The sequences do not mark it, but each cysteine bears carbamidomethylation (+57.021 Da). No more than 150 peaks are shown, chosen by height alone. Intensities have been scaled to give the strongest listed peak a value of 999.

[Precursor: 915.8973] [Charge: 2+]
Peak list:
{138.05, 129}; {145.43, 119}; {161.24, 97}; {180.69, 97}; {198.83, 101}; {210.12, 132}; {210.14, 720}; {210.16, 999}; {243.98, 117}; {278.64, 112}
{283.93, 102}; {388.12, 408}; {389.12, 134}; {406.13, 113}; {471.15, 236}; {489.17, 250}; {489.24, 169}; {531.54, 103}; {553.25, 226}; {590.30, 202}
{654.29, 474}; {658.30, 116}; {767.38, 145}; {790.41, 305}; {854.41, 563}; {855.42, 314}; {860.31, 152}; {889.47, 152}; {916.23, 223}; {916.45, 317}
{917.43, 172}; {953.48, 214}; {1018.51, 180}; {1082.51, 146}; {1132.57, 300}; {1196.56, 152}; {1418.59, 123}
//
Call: EEM[+15.9949]TQNEVSITCM[+15.9949]VK
Assignment confidence: secure, 99%
Close rivals: none close
Calculated mass: 1829.7845 Da; Order taken from the database: E1-M3, T4-Q5, C12-K15
Marked peaks: 388.12 b3-H2O; 389.12 b3-H2O iso1; 406.13 b3; 489.17 b4-H2O; 489.24 y4-CH4SO; 553.25 y4; 590.30 y5-CH4SO; 654.29 y5; 767.38 y6; 790.41 y7-CH4SO; 854.41 y7; 855.42 y7 iso1; 860.31 b7-H2O; 889.47 y8-CH4SO; 953.48 y8; 1018.51 y9-CH4SO; 1082.51 y9; 1132.57 y10-CH4SO; 1196.56 y10

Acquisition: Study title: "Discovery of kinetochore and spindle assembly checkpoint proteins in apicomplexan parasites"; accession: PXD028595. Species: Plasmodium berghei anka. The study seeks kinetochore and spindle assembly checkpoint proteins in apicomplexan parasites, which lack most canonical kinetochore components. Tagged candidate proteins in Plasmodium berghei were immunoprecipitated and their interacting partners identified by LC-MS/MS, leading to nine new apicomplexan kinetochore proteins. Recorded for this sample: strain: ANKA; extract: immunoprecipitation (on-bead digest). Spectrometer: Q Exactive HF.